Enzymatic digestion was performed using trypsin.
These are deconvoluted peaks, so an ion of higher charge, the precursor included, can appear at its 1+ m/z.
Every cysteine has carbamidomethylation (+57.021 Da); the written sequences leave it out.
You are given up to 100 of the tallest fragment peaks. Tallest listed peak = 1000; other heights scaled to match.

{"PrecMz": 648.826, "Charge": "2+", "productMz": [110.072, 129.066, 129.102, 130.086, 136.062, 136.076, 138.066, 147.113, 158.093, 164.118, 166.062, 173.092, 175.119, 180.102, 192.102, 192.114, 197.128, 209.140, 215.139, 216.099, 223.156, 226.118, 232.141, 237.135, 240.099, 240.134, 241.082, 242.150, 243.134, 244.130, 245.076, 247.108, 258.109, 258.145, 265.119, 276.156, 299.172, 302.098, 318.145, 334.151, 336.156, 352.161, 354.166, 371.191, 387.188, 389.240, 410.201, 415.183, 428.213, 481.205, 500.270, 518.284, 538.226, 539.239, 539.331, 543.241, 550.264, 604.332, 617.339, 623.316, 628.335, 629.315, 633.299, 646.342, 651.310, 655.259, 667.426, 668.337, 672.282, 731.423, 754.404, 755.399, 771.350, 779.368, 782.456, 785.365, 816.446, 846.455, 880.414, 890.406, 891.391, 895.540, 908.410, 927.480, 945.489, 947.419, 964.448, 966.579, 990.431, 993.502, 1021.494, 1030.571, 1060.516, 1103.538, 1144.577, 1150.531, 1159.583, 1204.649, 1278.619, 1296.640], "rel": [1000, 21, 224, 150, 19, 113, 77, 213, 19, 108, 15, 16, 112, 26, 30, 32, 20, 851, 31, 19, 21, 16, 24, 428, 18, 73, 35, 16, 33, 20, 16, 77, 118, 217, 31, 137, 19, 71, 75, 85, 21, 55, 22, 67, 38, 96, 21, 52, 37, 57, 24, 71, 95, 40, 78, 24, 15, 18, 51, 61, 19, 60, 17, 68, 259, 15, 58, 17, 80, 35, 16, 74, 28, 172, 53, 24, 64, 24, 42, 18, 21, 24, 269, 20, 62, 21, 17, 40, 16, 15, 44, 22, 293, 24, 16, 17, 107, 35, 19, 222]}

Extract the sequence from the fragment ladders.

Precursor: m/z 648.826; charge: 2+; neutral mass: 1295.637 Da.

y ions: C-terminus first, starting mass water plus a proton (19.018):
y1 147.113: +128.095 = K
y2 276.156: +129.043 = E
y3 389.240: +113.084 = L/I
y4 518.284: +129.044 = E
y5 646.342: +128.058 = Q
y7 816.446: +170.104 = perhaps A + V, or G + L/I (order unknown)
y8 945.489: +129.043 = E
y9 1060.516: +115.027 = D
y10 1159.583: +99.067 = V
What is left from the last y ion to MH+: 137.06 = H

From the N-terminus, the b series, with one proton (1.007) as its origin:
b2 237.135: +236.128 = perhaps H + V (order unknown)
b3 352.161: +115.026 = D
b4 481.205: +129.044 = E
b5 538.226: +57.021 = G
b6 651.310: +113.084 = L/I
b7 779.368: +128.058 = Q
b8 908.410: +129.042 = E
b9 1021.494: +113.084 = L/I
b10 1150.531: +129.037 = E
From the last b ion to the whole peptide (MH+ - H2O): 128.10 = K

The matched sequence, HVDEGIQEIEK, has a theoretical mass of 1295.636 Da. Caveat: nothing in these steps tells L from I.

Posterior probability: 0.99
Peaks accounted for:
147.113 y1
276.156 y2
389.240 y3
518.284 y4
646.342 y5
816.446 y7
945.489 y8
1060.516 y9
1159.583 y10
237.135 b2
352.161 b3
481.205 b4
538.226 b5
651.310 b6
779.368 b7
908.410 b8
1021.494 b9
1150.531 b10
129.102 y1-H2O
130.086 y1-NH3
258.145 y2-H2O
500.270 y4-H2O
628.335 y5-H2O
629.315 y5-NH3
927.480 y8-H2O
334.151 b3-H2O
633.299 b6-H2O
890.406 b8-H2O
891.391 b8-NH3
209.140 a2
623.316 a6
880.414 a8
993.502 a9
1296.640 p
215.139 int. EI-CO
240.099 int. QE-H2O
242.150 int. IQ
243.134 int. EI
245.076 int. DE
258.109 int. QE
299.172 int. GIQ
302.098 int. DEG
371.191 int. IQE
415.183 int. DEGI
428.213 int. EGIQ
110.072 imm. H